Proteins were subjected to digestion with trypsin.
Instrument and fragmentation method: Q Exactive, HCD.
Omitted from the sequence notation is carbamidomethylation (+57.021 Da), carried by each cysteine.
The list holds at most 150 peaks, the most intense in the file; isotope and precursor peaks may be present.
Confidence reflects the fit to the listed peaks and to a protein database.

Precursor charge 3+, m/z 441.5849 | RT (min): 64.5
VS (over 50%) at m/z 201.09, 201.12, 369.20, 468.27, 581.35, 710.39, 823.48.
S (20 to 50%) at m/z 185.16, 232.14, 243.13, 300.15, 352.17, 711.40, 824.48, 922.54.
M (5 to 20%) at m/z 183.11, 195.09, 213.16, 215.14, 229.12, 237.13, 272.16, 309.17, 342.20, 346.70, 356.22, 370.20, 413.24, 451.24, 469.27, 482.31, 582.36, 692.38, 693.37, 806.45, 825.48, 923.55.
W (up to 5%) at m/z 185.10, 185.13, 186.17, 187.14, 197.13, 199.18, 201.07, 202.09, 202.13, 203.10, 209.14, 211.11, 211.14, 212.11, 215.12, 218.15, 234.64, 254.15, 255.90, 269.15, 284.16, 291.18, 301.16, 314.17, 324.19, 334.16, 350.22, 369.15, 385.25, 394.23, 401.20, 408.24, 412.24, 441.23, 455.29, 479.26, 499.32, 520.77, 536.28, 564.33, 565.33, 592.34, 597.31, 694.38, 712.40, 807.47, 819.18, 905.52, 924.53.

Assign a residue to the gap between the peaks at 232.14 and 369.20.
Subtraction gives 137.06, which matches the residue mass of histidine (H) (137.06).

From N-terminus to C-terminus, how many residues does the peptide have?
It contains 12 residues.

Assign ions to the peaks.
183.11 b2-H2O | 185.10 y3 2+ | 185.13 internal LA | 185.16 internal VL-CO | 186.17 internal VL-CO iso1 | 195.09 internal HG | 201.09 internal AE | 201.12 b2 | 202.09 internal AE iso1 | 202.13 b2 iso1 | 209.14 internal VH-CO | 211.11 internal EV-H2O | 213.16 internal VL | 215.14 internal LE-CO | 229.12 internal EV | 232.14 y2 | 234.64 y4 2+ | 237.13 internal VH | 243.13 internal LE | 254.15 b3-H2O | 272.16 b3 | 291.18 y5 2+ | 300.15 internal AEV | 301.16 internal AEV iso1 | 314.17 internal LAE | 324.19 internal EVL-H2O | 342.20 internal EVL | 346.70 y6-H2O 2+ | 350.22 internal LVH | 352.17 y3-NH3 | 356.22 internal LEL | 369.20 y3 | 370.20 y3 iso1 | 401.20 b4 | 412.24 y7 2+ | 413.24 internal LAEV | 451.24 y4-NH3 | 468.27 y4 | 469.27 y4 iso1 | 581.35 y5 | 582.36 y5 iso1 | 692.38 y6-H2O | 693.37 y6-NH3 | 710.39 y6 | 711.40 y6 iso1 | 712.40 y6 iso2 | 806.45 y7-NH3 | 823.48 y7 | 824.48 y7 iso1 | 825.48 y7 iso2 | 905.52 y8-NH3 | 922.54 y8 | 923.55 y8 iso1

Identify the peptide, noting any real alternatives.
SLAEVLELVHGR (99%)